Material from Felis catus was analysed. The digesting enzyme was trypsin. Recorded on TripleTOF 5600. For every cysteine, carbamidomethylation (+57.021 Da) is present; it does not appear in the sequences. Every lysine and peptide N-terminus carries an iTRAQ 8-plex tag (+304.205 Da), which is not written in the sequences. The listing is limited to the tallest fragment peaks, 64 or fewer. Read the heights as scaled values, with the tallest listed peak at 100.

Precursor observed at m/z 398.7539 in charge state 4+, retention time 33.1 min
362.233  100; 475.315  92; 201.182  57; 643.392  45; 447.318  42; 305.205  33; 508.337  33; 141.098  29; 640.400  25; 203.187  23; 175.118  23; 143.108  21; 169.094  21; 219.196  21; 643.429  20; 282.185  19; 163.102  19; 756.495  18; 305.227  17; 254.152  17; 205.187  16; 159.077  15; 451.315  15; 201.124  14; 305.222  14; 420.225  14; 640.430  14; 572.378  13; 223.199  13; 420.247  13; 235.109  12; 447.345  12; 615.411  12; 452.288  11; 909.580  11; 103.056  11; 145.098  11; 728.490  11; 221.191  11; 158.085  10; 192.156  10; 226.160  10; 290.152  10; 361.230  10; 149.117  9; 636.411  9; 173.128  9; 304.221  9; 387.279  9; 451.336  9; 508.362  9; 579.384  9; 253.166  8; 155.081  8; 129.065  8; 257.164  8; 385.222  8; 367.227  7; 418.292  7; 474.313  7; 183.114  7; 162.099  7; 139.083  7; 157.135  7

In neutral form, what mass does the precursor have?
M = (m/z − 1.00728) × 4 = 1590.986 Da.

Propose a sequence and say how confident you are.
GLPALVTGAGK (confident, 99%)

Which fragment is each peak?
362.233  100 b1; 475.315  92 b2; 201.182  57 ?; 643.392  45 ?; 447.318  42 a2; 305.205  33 ?; 508.337  33 y2; 141.098  29 ?; 640.400  25 ?; 203.187  23 ?; 175.118  23 ?; 143.108  21 ?; 169.094  21 ?; 219.196  21 ?; 643.429  20 ?; 282.185  19 ?; 163.102  19 ?; 756.495  18 b5; 305.227  17 ?; 254.152  17 ?; 205.187  16 ?; 159.077  15 ?; 451.315  15 y1; 201.124  14 ?; 305.222  14 ?; 420.225  14 ?; 640.430  14 ?; 572.378  13 b3; 223.199  13 ?; 420.247  13 ?; 235.109  12 ?; 447.345  12 ?; 615.411  12 ?; 452.288  11 ?; 909.580  11 ?; 103.056  11 ?; 145.098  11 ?; 728.490  11 a5; 221.191  11 ?; 158.085  10 ?; 192.156  10 ?; 226.160  10 y1^2; 290.152  10 ?; 361.230  10 ?; 149.117  9 ?; 636.411  9 ?; 173.128  9 ?; 304.221  9 ?; 387.279  9 ?; 451.336  9 ?; 508.362  9 ?; 579.384  9 y3; 253.166  8 ?; 155.081  8 ?; 129.065  8 ?; 257.164  8 ?; 385.222  8 ?; 367.227  7 ?; 418.292  7 ?; 474.313  7 ?; 183.114  7 ?; 162.099  7 ?; 139.083  7 ?; 157.135  7 ?